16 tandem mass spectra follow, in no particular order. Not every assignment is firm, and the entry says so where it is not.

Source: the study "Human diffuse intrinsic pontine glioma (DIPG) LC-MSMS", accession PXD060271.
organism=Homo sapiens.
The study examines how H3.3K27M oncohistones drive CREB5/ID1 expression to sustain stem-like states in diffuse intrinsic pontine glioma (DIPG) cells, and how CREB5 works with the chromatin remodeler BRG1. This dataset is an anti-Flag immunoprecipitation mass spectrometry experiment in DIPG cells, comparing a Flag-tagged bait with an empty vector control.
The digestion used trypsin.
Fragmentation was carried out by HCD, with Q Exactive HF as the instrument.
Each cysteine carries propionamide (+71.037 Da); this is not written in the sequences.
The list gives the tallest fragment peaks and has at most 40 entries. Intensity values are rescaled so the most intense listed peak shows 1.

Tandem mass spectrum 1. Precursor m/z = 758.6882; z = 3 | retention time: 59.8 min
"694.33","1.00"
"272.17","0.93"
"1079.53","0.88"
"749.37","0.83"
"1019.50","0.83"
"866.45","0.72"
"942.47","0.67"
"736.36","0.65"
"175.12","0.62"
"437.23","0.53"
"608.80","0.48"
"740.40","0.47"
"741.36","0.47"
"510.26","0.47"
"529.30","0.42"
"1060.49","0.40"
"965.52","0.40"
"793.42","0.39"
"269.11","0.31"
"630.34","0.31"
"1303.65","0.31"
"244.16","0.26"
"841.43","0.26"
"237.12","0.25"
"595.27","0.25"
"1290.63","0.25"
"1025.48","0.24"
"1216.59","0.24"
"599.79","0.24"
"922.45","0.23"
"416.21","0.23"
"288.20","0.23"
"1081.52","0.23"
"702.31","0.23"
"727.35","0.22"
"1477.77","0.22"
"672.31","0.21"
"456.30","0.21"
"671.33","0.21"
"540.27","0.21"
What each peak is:
244.16  y2
529.30  y5
630.34  y6
793.42  y7
922.45  y8
1019.50  y9
510.26  y9²⁺
1290.63  y12
237.12  a2
Putative peptide: YTPTSPSYSPSSPEYTPTSPK
Probability correct: 0.90

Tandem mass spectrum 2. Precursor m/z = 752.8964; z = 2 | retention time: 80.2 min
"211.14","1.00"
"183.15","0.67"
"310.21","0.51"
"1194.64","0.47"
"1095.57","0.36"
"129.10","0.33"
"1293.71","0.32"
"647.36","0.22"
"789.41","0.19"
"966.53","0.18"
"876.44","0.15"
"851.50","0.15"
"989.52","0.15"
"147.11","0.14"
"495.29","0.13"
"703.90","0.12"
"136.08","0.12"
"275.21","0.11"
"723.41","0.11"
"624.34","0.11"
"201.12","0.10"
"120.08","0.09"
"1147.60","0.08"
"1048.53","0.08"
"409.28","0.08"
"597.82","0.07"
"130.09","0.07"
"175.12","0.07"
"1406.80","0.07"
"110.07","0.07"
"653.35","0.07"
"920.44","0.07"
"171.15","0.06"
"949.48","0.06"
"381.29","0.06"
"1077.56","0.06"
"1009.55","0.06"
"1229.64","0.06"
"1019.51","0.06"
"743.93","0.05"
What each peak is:
175.12  y1
789.41  y6
876.44  y7
989.52  y8
201.12  b2
120.08  imm. F
Putative peptide: LSESVLSPPCFVR
Probability correct: 0.90

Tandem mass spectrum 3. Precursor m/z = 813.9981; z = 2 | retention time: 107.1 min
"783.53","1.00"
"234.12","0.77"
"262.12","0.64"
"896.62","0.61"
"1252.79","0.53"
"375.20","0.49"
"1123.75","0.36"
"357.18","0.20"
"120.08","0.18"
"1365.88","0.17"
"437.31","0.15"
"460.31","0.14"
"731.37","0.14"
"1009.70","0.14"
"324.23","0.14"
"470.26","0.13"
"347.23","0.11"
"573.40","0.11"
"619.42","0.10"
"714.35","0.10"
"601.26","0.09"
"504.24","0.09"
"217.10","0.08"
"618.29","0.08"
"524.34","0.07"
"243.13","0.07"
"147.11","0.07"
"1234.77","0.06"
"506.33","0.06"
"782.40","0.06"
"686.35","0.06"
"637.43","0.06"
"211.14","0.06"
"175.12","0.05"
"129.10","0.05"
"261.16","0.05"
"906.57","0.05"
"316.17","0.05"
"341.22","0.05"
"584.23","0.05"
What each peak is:
147.11  y1
347.23  y3
460.31  y4
573.40  y5
783.53  y7
896.62  y8
1009.70  y9
1123.75  y10
1252.79  y11
1365.88  y12
262.12  b2
375.20  b3
504.24  b4
618.29  b5
731.37  b6
129.10  y1-H2O
1234.77  y11-H2O
601.26  b5-NH3
714.35  b6-NH3
234.12  a2
211.14  IP internal
243.13  IE internal
261.16  FI internal
324.23  IIP internal
341.22  NII internal
357.18  IEN internal
437.31  IIPI internal
470.26  IENI internal
524.34  PIIIS internal
637.43  PIIISL internal
120.08  imm. F
Putative peptide: NFIENIIPIIISLK
Probability correct: 0.99

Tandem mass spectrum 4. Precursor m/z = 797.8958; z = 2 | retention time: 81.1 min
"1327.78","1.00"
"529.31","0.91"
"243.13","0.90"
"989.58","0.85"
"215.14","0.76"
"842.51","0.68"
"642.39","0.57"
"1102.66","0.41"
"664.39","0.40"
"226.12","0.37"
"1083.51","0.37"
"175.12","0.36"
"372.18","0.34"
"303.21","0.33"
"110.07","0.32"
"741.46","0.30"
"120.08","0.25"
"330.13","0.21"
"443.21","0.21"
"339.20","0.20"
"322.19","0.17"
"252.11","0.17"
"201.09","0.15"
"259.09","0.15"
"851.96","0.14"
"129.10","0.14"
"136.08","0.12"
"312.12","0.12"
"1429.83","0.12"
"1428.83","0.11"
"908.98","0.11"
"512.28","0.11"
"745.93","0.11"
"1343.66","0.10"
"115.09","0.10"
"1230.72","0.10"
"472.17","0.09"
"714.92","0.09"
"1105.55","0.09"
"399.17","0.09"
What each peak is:
175.12  y1
322.19  y2
1083.51  y9
1343.66  y11
252.11  b2
399.17  b3
110.07  imm. H
120.08  imm. F
Putative peptide: HNFLPEAFTTDFR
Probability correct: 0.90

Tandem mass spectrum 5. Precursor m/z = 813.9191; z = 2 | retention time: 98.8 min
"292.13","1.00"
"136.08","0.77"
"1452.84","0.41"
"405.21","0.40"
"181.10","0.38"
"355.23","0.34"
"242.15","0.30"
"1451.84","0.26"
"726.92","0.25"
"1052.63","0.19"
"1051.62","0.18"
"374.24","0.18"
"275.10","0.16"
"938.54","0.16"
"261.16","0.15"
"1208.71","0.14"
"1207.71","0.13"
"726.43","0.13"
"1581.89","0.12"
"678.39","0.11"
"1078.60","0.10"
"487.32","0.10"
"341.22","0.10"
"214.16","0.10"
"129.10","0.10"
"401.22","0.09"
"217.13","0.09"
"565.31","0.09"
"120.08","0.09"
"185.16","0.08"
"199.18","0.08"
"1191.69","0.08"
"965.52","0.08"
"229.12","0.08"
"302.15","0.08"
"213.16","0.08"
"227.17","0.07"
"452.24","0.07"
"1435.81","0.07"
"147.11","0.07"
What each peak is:
147.11  y1
129.10  y1-H2O
120.08  imm. F
Putative peptide: VSGTEFIIDFLEEK
Probability correct: 0.60
Close rivals: RWNTDYLIPFSSK 0.10; other 0.30

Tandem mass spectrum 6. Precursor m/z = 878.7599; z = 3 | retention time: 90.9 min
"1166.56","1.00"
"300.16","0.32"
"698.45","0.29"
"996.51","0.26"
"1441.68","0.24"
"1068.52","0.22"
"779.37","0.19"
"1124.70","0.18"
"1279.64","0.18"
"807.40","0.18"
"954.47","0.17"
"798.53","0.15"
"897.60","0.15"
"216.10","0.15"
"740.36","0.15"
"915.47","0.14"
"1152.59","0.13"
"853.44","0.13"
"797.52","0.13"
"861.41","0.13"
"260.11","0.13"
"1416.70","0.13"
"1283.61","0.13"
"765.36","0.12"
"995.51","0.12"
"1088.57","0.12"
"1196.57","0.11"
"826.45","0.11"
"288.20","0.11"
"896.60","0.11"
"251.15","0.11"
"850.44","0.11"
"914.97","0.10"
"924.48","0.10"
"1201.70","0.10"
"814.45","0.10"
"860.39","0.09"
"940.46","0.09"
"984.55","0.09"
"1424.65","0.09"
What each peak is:
288.20  y2
807.40  y6
954.47  y7
1068.52  y8
1196.57  y9
1283.61  y10
1441.68  y12
260.11  b2
1424.65  y12-NH3
Putative peptide: MQVTM[Oxidation]SLSSLVGTSQNFNEEFLR
Probability correct: 0.90

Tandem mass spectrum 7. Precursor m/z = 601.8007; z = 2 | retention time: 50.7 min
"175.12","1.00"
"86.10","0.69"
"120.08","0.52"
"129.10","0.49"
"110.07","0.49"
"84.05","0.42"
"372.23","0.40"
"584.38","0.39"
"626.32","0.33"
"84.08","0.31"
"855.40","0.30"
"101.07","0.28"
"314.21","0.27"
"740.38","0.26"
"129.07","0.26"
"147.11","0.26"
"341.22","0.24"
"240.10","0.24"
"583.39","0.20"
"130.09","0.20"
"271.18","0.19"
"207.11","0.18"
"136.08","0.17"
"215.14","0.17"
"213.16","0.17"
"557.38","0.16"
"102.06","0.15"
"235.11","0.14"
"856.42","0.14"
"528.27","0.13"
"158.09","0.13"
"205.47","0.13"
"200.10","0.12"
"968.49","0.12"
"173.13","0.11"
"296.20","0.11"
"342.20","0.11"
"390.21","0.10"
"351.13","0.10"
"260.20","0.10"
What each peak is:
175.12  y1
740.38  y6
855.40  y7
968.49  y8
528.27  y9²⁺
235.11  b2
158.09  y1-NH3
207.11  a2
84.05  imm. Q-NH3
86.10  imm. L/I
101.07  imm. Q
110.07  imm. H
120.08  imm. F
Putative peptide: FSLDSQVNHR
Probability correct: 0.99

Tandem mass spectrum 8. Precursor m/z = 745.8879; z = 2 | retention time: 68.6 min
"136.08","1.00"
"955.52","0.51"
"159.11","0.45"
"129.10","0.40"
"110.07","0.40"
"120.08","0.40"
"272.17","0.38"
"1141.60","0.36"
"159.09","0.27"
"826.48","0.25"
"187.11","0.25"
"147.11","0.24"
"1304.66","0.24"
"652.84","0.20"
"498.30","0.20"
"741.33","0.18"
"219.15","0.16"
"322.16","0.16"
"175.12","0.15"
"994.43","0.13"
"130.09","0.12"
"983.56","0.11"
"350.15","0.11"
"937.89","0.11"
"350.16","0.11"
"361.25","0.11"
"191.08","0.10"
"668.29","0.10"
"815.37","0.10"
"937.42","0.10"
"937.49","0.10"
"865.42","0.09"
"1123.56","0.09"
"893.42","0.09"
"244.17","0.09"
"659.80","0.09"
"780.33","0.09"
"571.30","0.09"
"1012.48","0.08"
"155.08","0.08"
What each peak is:
147.11  y1
361.25  y3
498.30  y4
826.48  y7
955.52  y8
1141.60  y9
571.30  y9²⁺
1304.66  y10
652.84  y10²⁺
187.11  b2
129.10  y1-H2O
130.09  y1-NH3
159.11  a2
110.07  imm. H
136.08  imm. Y
159.09  imm. W
Putative peptide: SVYWENTLHTLK
Probability correct: 0.99

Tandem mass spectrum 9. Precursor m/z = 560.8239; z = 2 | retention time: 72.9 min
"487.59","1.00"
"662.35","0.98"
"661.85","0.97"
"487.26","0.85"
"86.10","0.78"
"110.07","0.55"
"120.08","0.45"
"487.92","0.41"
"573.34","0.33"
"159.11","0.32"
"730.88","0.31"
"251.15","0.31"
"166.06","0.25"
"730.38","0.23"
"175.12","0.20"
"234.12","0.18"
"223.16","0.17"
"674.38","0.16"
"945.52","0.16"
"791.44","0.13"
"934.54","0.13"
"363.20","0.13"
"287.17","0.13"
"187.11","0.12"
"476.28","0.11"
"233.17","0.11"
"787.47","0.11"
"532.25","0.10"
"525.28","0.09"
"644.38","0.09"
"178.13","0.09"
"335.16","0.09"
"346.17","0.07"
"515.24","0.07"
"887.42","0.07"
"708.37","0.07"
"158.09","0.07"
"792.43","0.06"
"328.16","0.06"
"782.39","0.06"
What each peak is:
674.38  y6
787.47  y7
934.54  y8
187.11  b2
159.11  a2
86.10  imm. L/I
120.08  imm. F
Putative peptide: SVFINNVLSK
Probability correct: 0.90

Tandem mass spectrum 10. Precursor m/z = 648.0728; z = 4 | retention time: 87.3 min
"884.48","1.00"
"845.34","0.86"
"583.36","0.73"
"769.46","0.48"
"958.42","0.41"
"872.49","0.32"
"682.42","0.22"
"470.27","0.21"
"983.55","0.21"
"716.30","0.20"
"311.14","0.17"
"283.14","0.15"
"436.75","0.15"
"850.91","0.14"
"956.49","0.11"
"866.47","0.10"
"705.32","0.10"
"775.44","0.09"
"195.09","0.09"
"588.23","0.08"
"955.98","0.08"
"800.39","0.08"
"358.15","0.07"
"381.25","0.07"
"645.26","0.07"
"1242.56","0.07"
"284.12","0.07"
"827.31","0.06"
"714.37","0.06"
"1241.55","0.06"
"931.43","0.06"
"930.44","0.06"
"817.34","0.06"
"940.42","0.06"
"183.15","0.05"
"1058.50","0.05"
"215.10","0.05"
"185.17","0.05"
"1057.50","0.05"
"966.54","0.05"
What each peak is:
714.37  y6
800.39  y14²⁺
850.91  y15²⁺
955.98  y17²⁺
956.49  y17²⁺+i
Putative peptide: MGFTELPLTGSTFHDQIAMLSHR
Probability correct: 0.60
Close rivals: other 0.40

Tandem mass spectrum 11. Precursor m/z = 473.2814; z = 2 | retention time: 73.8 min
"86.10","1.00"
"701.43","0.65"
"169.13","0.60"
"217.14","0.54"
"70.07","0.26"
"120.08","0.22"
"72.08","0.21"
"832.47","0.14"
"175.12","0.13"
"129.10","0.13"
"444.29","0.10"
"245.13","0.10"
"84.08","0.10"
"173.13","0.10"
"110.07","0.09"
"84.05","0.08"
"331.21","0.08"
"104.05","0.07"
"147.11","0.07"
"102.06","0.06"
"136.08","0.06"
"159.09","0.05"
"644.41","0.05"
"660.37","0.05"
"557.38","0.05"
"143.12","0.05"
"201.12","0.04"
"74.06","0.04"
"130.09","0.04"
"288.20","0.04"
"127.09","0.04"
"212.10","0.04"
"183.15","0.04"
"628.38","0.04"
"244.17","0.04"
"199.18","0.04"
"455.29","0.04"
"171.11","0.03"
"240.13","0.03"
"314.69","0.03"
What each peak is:
175.12  y1
331.21  y3
444.29  y4
557.38  y5
644.41  y6
701.43  y7
832.47  y8
245.13  b2
217.14  a2
143.12  LG-CO internal
171.11  LG internal
173.13  SI-CO internal
201.12  SI internal
72.08  imm. V
86.10  imm. L/I
104.05  imm. M
Putative peptide: LMGSILGVR
Probability correct: 0.99

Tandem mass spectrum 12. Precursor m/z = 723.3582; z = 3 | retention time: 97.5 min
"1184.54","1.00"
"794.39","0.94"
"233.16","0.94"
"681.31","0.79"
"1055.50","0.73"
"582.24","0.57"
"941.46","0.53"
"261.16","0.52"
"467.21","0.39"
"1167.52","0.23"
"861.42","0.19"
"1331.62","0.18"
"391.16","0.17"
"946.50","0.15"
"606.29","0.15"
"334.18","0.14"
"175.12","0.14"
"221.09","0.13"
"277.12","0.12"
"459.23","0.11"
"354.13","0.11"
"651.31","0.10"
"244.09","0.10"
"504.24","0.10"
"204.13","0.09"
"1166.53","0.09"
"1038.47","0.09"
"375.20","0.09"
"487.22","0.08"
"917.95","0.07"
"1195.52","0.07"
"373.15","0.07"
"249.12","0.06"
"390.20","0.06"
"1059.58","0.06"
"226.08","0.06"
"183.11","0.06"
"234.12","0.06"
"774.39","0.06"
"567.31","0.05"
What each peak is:
204.13  y2
567.31  y5
946.50  y8
1059.58  y9
774.39  y13²⁺
861.42  y14²⁺
917.95  y15²⁺
221.09  b2
334.18  b3
Putative peptide: YGIICMEDLIHEIYTVGK
Probability correct: 0.90

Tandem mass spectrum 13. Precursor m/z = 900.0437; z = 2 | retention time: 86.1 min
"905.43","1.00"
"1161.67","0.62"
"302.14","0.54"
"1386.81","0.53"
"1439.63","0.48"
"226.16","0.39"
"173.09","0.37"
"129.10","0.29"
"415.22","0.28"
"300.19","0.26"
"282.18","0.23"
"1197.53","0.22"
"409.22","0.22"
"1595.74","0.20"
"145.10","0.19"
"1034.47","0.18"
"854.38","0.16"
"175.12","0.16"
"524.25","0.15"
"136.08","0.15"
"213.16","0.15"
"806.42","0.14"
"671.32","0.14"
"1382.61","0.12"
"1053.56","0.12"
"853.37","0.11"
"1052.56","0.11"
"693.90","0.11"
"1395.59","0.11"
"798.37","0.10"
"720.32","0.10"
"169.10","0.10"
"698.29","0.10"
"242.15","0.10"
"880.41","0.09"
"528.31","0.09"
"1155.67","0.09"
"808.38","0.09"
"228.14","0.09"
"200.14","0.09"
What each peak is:
175.12  y1
1161.67  y10
1386.81  y12
693.90  y12²⁺
213.16  b2
300.19  b3
282.18  b3-H2O
136.08  imm. Y
Putative peptide: VLSLPKPTIILSAYQR
Probability correct: 0.90

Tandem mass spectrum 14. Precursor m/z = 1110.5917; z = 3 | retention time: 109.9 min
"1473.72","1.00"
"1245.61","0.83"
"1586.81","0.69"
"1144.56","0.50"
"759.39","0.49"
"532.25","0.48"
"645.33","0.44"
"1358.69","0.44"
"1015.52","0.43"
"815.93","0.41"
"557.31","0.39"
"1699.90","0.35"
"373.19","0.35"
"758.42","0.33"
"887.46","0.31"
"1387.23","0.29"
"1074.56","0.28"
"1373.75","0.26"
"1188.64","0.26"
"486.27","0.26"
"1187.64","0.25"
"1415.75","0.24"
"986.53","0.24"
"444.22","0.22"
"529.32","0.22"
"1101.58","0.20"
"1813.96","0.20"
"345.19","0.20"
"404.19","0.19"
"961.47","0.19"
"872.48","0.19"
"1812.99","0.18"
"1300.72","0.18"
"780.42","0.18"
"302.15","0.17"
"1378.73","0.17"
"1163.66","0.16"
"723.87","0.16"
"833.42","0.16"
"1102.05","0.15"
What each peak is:
404.19  y3
532.25  y4
645.33  y5
758.42  y6
887.46  y7
1015.52  y8
1144.56  y9
1245.61  y10
1358.69  y11
1473.72  y12
1586.81  y13
1699.90  y14
1387.23  y23²⁺
373.19  b4
444.22  b5
557.31  b6
759.39  b14²⁺
815.93  b15²⁺
872.48  b16²⁺
986.53  b18²⁺
345.19  a4
529.32  a6
302.15  PGF internal
486.27  PGFAL internal
Putative peptide: APGFALPELEHNLQLLIDLTEQEIIQNDR
Probability correct: 0.99

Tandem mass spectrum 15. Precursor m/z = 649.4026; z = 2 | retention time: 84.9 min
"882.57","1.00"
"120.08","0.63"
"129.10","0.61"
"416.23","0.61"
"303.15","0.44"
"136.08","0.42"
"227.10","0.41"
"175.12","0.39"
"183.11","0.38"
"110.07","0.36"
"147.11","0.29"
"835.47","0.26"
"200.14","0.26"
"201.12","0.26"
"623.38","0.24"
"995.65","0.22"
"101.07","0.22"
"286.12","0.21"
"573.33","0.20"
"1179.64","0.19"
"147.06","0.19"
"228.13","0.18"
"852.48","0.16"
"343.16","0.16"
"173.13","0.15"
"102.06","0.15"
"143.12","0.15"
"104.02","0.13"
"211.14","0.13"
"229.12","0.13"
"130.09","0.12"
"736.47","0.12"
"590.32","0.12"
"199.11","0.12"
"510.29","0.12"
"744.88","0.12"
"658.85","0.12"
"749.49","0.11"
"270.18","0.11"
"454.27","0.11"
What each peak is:
147.11  y1
882.57  y8
995.65  y9
303.15  b2
416.23  b3
129.10  y1-H2O
130.09  y1-NH3
286.12  b2-NH3
147.06  a1
510.29  PALDL internal
623.38  PALDLL internal
Putative peptide: CKIPALDLLIK
Probability correct: 0.90

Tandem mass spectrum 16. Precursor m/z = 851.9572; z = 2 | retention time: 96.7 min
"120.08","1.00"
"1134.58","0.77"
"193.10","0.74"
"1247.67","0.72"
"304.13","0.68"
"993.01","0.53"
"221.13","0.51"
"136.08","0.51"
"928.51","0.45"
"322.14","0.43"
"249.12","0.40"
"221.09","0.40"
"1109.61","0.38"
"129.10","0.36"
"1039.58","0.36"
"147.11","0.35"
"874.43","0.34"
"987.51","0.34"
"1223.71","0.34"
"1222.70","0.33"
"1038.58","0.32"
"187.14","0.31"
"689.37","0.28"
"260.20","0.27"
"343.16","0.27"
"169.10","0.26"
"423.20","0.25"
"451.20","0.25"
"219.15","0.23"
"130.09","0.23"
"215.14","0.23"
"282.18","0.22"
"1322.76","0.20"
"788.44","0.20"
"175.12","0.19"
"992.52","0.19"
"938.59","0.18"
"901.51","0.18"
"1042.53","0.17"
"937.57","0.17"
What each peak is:
147.11  y1
129.10  y1-H2O
130.09  y1-NH3
136.08  imm. Y
Putative peptide: DLEHLM[Oxidation]LLIGELYK
Probability correct: 0.60
Close rivals: KITIGQGNTEKGHYR selected as M+1 0.05; other 0.35